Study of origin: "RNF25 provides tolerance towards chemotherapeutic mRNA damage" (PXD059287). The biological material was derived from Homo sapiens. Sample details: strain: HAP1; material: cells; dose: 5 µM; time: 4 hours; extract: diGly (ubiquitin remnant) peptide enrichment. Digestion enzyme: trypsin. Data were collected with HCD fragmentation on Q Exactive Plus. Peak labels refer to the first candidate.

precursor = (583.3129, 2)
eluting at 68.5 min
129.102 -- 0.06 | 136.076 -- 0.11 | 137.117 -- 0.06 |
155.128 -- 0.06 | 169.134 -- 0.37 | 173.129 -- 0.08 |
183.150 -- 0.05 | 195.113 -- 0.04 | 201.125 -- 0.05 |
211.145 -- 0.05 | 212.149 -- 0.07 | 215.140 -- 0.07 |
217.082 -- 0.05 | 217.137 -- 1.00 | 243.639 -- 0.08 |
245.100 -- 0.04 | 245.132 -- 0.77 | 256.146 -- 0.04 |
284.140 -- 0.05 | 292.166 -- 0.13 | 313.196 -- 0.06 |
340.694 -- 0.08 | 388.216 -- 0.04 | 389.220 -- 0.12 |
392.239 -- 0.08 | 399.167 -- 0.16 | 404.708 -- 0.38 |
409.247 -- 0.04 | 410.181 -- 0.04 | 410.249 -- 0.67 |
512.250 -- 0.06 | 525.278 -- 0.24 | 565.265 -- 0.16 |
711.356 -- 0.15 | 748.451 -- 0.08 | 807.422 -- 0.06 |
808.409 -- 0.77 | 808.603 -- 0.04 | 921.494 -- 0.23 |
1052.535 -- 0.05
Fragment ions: y1 = 155.128 | y2 = 212.149 | y3 = 313.196 | y4 = 410.249 | y5 = 525.278 | y6 = 711.356 | y7 = 808.409 | y7(2+) = 404.708 | y8 = 921.494 | y9 = 1052.535 | b2 = 245.132 | y1-18 = 137.117 | y4-18 = 392.239 | a2 = 217.137 | int(LP-28) = 183.150 | int(LP) = 211.145 | int(PW-28) = 256.146 | int(PW) = 284.140 | int(PWD) = 399.167 | int(LPWD) = 512.250
Potential peptides:
* IMLPWDPTGK[+8.0142]: 0.99
Modifications: a heavy SILAC label on K10
Monoisotopic mass: 1164.6093 Da
Mass error: +1.7 ppm
Bonds covered: 9 of 9
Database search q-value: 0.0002
Order taken from the database: none